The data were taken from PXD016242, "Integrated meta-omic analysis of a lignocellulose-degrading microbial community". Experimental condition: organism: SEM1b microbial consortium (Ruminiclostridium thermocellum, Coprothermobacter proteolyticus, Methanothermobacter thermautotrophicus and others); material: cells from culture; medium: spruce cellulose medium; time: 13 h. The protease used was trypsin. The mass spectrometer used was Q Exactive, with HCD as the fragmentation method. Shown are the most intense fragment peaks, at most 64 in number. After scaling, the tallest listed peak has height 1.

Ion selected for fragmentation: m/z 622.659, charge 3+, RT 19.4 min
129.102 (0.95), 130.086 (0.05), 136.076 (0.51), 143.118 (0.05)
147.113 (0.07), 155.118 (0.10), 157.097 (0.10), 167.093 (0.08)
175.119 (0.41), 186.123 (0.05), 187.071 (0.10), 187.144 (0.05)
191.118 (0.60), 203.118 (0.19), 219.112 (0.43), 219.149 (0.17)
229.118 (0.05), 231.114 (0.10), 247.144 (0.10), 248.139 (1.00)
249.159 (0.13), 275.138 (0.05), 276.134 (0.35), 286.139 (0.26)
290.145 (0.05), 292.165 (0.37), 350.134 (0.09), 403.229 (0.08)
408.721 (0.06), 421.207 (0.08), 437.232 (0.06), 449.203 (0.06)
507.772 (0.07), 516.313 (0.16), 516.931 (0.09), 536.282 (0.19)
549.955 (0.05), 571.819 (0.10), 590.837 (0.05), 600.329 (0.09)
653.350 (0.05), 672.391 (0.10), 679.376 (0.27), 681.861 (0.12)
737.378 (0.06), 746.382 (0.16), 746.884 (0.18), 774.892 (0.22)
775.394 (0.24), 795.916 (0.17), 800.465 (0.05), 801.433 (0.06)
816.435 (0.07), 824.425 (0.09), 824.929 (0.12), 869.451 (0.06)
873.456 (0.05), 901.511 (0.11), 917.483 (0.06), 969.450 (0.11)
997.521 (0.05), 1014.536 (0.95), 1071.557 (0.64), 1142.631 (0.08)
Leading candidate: AFVGEYK[Carbamidomethyl]PTHYLLDR
Confidence in the match: weak
Alternatives: AFVGE[Carbamidomethyl]YKPTHYLLDR [very weak]
Fragment matches (first sequence):
ion	m/z
y8	1014.536
a2	191.118
immonium Y	136.076
b2	219.112
y1	175.119
y5	679.376
internal-VGE	286.139
y12++ iso1	775.394
y12++	774.892
y11++ iso1	746.884
y11++	746.382
y4	516.313
y13++ iso1	824.929
y10++	681.861
y9++	600.329
y13++	824.425
y12+++	516.931
internal-GEY	350.134
y3	403.229
y6	816.435
y8++	507.772
internal-VGEY	449.203
y11-H2O++	737.378
y7	917.483
y6++	408.721
y2	290.145
y13+++	549.955